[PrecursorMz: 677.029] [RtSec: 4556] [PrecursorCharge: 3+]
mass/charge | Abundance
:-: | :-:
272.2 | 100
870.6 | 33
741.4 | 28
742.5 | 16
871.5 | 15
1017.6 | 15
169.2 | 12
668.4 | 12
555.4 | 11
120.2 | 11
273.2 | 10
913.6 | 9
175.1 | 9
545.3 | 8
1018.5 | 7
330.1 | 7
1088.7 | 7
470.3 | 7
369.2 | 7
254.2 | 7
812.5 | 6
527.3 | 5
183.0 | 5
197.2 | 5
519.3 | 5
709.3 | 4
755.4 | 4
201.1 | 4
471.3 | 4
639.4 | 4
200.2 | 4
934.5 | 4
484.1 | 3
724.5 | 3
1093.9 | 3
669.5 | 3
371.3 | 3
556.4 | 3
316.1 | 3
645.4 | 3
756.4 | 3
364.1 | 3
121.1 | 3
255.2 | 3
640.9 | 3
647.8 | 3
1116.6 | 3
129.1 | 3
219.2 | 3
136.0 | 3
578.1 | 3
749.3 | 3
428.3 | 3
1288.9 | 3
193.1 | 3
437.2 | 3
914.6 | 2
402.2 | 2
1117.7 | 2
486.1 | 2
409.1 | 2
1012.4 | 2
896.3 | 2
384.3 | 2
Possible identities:
1. VRDIALSDFVTAPVGTDPR (0.99)
Modified residues: none | Chemical formula: C89H145N25O29 | Calculated monoisotopic mass: 2028.0640 Da | Matched intensity: 67% | Bonds covered: 11 of 18 | Order not fixed by the main ion series: V1-A5, P13-V14, G15-D17
Labelled peaks: 175.1: y1; 272.2: y2; 545.3: y5; 741.4: y7; 812.5: y8; 913.6: y9; 555.4: b5; 668.4: b6; 755.4: b7; 870.6: b8; 1017.6: b9; 1116.6: b10; 1288.9: b12; 369.2: y3-H2O; 470.3: y4-H2O; 527.3: y5-H2O; 120.2: immonium F; 556.4: b5 13C; 669.5: b6 13C; 742.5: y7 13C; 871.5: b8 13C; 914.6: y9 13C; 1018.5: b9 13C; 1117.7: b10 13C

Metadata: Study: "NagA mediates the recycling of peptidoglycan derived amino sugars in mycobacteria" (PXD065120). Source species: Mycolicibacterium smegmatis. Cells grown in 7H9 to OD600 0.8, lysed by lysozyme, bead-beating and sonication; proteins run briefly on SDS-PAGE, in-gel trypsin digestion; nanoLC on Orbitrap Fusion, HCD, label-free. Sample details: material: whole cells; medium: Middlebrook 7H9; time: mid-exponential phase (OD600 0.8); genotype: wild type. The protease here was trypsin. MS used: Orbitrap Fusion. The fragment scans are low resolution (about ±0.5 m/z).